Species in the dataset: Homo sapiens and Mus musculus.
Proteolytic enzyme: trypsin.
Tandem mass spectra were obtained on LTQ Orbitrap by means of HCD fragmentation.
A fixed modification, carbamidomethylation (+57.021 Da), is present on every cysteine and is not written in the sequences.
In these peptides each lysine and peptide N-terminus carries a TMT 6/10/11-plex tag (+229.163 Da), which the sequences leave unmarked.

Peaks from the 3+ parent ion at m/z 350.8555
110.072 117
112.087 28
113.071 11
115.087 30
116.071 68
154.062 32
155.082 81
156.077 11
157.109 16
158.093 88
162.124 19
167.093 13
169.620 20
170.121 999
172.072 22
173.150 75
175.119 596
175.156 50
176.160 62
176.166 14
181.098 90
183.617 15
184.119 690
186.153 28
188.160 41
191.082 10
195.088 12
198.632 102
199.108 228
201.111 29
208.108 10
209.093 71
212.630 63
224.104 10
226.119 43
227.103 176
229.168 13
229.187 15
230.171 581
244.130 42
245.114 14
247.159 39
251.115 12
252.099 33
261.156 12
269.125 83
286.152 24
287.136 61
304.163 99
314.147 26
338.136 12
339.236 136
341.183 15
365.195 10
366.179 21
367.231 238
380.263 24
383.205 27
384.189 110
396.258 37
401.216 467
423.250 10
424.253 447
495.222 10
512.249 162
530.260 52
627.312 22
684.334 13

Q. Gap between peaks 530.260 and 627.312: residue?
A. They sit 97.052 apart, and that matches proline (P) (residue mass 97.053).

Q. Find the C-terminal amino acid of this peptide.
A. The residue is arginine (R).

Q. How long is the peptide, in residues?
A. 7 amino acid residues.

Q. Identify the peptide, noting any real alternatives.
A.
- HGPEPER, near certain, 99%

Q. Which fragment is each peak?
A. 184.119 b1++ | 175.119 y1 | 230.171 intact tag | 401.216 y3 | 424.253 b2 | 367.231 b1 | 199.108 internal PE-CO | 227.103 internal PE | 512.249 y4-H2O | 339.236 a1 | 110.072 imm(H) | 384.189 y3-NH3 | 304.163 y2 | 158.093 y1-NH3 | 155.082 internal GP | 209.093 internal PE-H2O | 212.630 b2++ | 287.136 y2-NH3 | 530.260 y4 | 396.258 a2 | 201.111 y3++ | 112.087 imm(R-NH3) | 383.205 y3-H2O | 286.152 y2-H2O | 627.312 y5 | 157.109 y1-H2O | 684.334 y6 | 261.156 b3++ | 365.195 b5-H2O++